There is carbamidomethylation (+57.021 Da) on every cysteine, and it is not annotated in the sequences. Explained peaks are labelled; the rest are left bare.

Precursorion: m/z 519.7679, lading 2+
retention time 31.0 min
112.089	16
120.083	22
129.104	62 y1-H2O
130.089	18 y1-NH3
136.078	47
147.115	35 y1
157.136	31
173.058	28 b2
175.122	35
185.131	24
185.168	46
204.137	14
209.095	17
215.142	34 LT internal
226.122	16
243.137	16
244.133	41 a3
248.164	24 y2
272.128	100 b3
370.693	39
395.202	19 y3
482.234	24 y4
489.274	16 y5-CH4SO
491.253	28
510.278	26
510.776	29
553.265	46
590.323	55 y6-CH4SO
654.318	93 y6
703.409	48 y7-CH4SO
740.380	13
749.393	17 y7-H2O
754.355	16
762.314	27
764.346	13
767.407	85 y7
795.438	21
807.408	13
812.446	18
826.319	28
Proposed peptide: DGVLTASM(+15.99)TK [almost certain]
Modifications: oxidation on M8 | Elemental formula: C42H75N11O17S | Calculated monoisotopic mass: 1037.5063 Da | Precursor mass error: +14.4 ppm | Share of listed intensity explained: 54% | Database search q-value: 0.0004 | Protein match: Type III restriction-modification system methylation subunit (mod, A0A1Z5AXG4) | Location: 103-112 | Species: Carnobacterium maltaromaticum

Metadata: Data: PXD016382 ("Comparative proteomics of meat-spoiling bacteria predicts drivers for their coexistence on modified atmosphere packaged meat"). The sample: material: bacterial cells; medium: meat simulation medium; time: exponential growth phase. Digestion enzyme: trypsin. Data were collected with HCD fragmentation on Q Exactive HF-X.